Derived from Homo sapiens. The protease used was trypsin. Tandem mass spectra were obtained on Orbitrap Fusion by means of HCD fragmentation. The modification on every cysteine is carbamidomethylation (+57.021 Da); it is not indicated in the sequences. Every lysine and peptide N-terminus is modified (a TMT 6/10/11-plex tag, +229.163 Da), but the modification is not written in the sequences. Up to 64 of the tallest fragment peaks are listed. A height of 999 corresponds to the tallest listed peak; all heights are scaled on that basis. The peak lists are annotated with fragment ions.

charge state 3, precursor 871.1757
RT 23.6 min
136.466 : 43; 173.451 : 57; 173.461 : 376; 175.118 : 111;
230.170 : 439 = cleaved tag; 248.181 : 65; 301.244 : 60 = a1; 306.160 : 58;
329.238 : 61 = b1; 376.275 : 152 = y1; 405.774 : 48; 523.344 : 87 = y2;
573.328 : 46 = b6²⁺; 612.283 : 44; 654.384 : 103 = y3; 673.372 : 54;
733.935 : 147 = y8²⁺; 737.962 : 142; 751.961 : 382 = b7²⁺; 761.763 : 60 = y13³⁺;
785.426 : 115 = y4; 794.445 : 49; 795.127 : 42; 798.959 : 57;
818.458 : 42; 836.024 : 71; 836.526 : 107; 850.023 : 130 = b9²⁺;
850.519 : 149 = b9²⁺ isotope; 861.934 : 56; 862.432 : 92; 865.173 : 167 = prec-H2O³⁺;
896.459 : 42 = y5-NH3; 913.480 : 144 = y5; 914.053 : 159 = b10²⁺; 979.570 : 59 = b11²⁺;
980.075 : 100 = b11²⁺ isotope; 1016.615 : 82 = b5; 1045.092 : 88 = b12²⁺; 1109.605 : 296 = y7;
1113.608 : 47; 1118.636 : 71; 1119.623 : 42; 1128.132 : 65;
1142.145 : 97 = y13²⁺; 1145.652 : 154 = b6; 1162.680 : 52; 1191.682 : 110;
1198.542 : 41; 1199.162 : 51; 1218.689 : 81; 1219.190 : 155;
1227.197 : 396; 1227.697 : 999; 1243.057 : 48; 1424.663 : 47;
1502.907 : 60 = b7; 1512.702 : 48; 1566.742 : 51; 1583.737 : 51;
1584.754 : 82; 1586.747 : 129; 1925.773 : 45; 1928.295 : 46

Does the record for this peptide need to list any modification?
None to report.

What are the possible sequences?
1) VSKNEEKPVQMMFK - 99%